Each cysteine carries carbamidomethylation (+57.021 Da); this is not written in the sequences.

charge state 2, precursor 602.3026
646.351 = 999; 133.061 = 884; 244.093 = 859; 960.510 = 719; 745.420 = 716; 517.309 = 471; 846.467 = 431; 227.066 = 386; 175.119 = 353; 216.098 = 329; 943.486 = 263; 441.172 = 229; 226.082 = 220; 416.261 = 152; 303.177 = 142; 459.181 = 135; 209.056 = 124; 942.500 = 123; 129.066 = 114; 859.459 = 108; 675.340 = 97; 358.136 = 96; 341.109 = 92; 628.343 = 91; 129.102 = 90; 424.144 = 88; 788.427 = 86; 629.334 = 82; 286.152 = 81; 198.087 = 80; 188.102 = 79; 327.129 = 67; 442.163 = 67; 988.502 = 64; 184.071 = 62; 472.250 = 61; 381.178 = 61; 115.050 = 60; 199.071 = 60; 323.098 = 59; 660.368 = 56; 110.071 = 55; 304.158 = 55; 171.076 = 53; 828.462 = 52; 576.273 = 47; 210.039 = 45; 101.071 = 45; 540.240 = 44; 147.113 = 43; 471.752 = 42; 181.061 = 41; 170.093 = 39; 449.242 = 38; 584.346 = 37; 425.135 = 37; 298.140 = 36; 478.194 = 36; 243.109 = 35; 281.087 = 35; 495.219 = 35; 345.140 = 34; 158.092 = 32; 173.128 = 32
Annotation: immonium Q at 101.07, y1-NH3 at 158.09, y1 at 175.12, a2 at 216.10, b2-H2O at 226.08, b2-NH3 at 227.07, internal QN at 243.11, b2 at 244.09, y2-NH3 at 286.15, y2 at 303.18, b3-NH3 at 341.11, b3 at 358.14, y3 at 416.26, b4-H2O at 441.17, b4 at 459.18, y8-H2O++ at 471.75, y8-NH3++ at 472.25, y4 at 517.31, b5-H2O at 540.24, y5-H2O at 628.34, y5 at 646.35, y6 at 745.42, y7-H2O at 828.46, y7 at 846.47, y8-H2O at 942.50, y8-NH3 at 943.49, y8 at 960.51
Interpretation: DQNTVETLQR (0.99)
Chemical formula: C48H82N16O20
Intensity explained: 70%
Cleavages seen: 8 of 9
Protein: Spectrin beta chain, non-erythrocytic 1 (Sptbn1, Q62261)
Precursor neutral mass: 1202.591 Da

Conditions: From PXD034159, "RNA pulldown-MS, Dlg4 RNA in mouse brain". Taxonomy: Mus musculus. Sample details: material: brain lysate; extract: RNA pulldown eluate (biotin elution). Protein digestion was performed with trypsin. Data acquired on Q Exactive HF.